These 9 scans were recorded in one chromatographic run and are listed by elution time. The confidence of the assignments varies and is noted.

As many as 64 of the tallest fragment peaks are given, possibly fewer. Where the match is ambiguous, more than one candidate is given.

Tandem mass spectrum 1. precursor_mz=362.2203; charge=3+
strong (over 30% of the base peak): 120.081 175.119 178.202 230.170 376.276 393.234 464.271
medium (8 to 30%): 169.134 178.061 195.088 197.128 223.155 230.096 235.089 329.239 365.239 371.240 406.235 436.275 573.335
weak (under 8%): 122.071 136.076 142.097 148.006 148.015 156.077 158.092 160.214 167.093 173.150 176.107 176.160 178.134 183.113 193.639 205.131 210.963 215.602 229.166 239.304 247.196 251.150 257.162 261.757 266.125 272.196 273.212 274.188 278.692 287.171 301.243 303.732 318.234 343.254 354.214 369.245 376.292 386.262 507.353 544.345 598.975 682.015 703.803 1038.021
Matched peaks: 175.119 = y1 +R; 274.188 = y2 +V; 371.240 = y3 +P; 393.234 = b1 +[+229.1629]-Y; 464.271 = b2 +A; 406.235 = b5++ +HIP; 158.092 = y1-NH3; 257.162 = y2-NH3; 354.214 = y3-NH3; 365.239 = a1; 436.275 = a2; 573.335 = a3; 136.076 = imm. Y; 230.170 = whole tag
Assignment: [+229.1629]-YAHIPVR [fair]

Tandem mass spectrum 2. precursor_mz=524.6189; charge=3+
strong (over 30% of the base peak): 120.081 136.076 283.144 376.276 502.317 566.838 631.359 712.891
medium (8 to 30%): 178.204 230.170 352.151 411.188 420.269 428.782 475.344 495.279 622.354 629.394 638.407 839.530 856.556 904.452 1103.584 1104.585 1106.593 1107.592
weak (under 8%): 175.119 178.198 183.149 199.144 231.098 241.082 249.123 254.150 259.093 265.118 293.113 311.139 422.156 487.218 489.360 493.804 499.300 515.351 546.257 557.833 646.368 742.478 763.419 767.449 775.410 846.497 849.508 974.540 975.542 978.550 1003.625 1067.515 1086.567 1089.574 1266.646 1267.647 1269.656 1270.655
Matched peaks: no assignments
Assignment: not identified

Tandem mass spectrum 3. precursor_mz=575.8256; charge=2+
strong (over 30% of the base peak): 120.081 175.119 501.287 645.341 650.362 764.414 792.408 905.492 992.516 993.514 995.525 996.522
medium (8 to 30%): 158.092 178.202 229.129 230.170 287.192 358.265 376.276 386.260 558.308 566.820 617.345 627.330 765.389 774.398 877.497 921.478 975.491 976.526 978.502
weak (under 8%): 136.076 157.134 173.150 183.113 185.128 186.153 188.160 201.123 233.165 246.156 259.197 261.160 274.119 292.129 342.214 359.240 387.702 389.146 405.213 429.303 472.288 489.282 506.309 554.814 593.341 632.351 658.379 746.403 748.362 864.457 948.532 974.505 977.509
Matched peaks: no assignments
Assignment: unassigned

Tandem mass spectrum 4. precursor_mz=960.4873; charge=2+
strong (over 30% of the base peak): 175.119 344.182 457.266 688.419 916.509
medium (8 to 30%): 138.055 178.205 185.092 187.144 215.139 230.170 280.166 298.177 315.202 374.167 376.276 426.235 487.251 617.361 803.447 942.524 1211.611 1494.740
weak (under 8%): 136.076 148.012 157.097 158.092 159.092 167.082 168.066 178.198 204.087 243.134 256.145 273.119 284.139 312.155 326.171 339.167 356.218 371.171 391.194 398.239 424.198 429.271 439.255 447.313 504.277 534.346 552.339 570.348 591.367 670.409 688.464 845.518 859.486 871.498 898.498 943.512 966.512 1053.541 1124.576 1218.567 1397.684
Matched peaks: no assignments
Assignment: none found

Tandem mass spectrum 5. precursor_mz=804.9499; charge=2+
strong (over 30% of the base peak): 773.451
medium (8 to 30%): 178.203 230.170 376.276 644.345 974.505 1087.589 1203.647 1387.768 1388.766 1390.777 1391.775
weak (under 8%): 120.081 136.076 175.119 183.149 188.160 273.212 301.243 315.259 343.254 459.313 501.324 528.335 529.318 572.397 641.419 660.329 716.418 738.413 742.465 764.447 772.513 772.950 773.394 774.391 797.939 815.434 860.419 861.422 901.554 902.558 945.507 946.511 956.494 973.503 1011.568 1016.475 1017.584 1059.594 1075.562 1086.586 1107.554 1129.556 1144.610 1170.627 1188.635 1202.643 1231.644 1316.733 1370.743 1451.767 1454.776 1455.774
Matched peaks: 376.276 = y1 +K[+229.1629]; 343.254 = b1 +[+229.1629]-L; 529.318 = b3 +GE; 644.345 = b4 +D; 773.394 = b5 +E; 860.419 = b6 +S; 973.503 = b7 +L; 1086.586 = b8 +L; 459.313 = y2-CH4SO; 572.397 = y3-CH4SO; 772.513 = y5-CH4SO; 901.554 = y6-CH4SO; 1202.643 = y9-CH4SO; 315.259 = a1; 501.324 = a3; 945.507 = a7; 772.950 = parent-CH4SO++; 230.170 = whole tag; 902.558 = y6-CH4SO iso1
Assignment: [+229.1629]-LGEDESLLM[+15.9949]K[+229.1629] [good]
Molecular formula: C64[13C]8H123N13[15N]2O23S | Precursor error: +0.4 ppm | Share of listed intensity explained: 29% | Order taken from the database: G2-E3

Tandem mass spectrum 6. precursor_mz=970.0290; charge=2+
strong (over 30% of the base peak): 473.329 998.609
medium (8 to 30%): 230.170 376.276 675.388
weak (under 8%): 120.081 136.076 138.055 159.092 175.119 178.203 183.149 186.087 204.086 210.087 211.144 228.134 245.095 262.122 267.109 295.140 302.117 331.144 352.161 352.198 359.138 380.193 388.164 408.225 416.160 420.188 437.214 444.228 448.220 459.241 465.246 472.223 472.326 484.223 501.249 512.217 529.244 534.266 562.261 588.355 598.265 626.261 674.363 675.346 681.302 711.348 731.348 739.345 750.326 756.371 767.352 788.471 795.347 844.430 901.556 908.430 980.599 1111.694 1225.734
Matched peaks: no assignments
Assignment: no reliable match

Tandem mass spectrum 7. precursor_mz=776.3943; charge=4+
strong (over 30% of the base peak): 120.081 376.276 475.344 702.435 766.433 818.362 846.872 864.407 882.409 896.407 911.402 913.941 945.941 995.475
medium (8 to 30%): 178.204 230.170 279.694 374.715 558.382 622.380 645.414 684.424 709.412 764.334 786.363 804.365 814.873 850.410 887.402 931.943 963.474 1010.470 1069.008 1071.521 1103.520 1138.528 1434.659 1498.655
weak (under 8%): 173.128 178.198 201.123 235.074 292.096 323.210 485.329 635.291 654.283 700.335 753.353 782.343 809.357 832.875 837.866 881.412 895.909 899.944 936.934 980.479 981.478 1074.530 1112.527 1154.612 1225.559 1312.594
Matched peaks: 376.276 = y1 +K[+229.1629]; 475.344 = y2 +V; 622.380 = y3 +M[+15.9949]; 709.412 = y4 +S; 766.433 = y5 +G; 635.291 = b3 +[+229.1629]-EM[+15.9949]E; 764.334 = b4 +E; 911.402 = b5 +F; 1010.470 = b6 +V; 1138.528 = b7 +Q; 1225.559 = b8 +S; 1312.594 = b9 +S; 1498.655 = b11 +GE; 818.362 = b12++ +H; 846.872 = b13++ +G; 896.407 = b14++ +V; 945.941 = b15++ +V; 995.475 = b16++ +V; 1069.008 = b17++ +F; 1112.527 = b18++ +S; 558.382 = y3-CH4SO; 645.414 = y4-CH4SO; 702.435 = y5-CH4SO; 374.715 = y5-H2O++; 700.335 = b4-CH4SO; 1074.530 = b7-CH4SO; 1434.659 = b11-CH4SO; 809.357 = b12-H2O++; 837.866 = b13-H2O++; 887.402 = b14-H2O++; 936.934 = b15-H2O++; 1103.520 = b18-H2O++; 173.128 = int(SL-CO); 201.123 = int(SL); 235.074 = int(SM[+15.9949]); 292.096 = int(GSM[+15.9949]); 120.081 = imm. F; 230.170 = whole tag
Assignment: [+229.1629]-EM[+15.9949]EEFVQSSGEHGVVVFSLGSM[+15.9949]VK[+229.1629] [firm]
Molecular formula: C130[13C]8H218N30[15N]2O44S2 | Precursor error: +0.8 ppm | Share of listed intensity explained: 76% | Order taken from the database: E1-E3, G10-E11

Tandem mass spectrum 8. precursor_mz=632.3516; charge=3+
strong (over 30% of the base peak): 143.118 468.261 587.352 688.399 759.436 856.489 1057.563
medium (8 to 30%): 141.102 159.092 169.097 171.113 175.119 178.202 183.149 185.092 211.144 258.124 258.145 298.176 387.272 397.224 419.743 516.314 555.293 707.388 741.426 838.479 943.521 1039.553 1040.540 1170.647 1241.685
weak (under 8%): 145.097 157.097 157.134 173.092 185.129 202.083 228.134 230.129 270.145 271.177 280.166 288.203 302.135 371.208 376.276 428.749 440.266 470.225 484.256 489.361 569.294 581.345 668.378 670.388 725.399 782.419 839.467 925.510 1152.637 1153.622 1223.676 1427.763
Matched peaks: no assignments
Assignment: no peptide assigned

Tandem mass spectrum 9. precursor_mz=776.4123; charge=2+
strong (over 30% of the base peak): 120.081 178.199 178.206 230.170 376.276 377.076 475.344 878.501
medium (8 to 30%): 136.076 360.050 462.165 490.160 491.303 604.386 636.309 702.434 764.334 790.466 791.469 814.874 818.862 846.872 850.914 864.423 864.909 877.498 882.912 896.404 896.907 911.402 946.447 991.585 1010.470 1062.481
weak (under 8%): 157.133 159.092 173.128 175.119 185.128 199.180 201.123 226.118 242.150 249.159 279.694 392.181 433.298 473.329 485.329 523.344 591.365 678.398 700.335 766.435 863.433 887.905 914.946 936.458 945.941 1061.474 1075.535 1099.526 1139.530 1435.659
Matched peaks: no assignments
Assignment: unidentified

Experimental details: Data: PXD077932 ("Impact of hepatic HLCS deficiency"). Material from Mus musculus was analysed. Sample conditions: run type: fraction series; material: liver; genotype: Hlcs floxed; time: 24 h fasted; tmt mix: eGFP-injected control and iCre-injected Hlcs liver knockout; fraction: 1. Proteolytic enzyme: trypsin. Fragmentation by HCD; spectra measured on Orbitrap Fusion Lumos.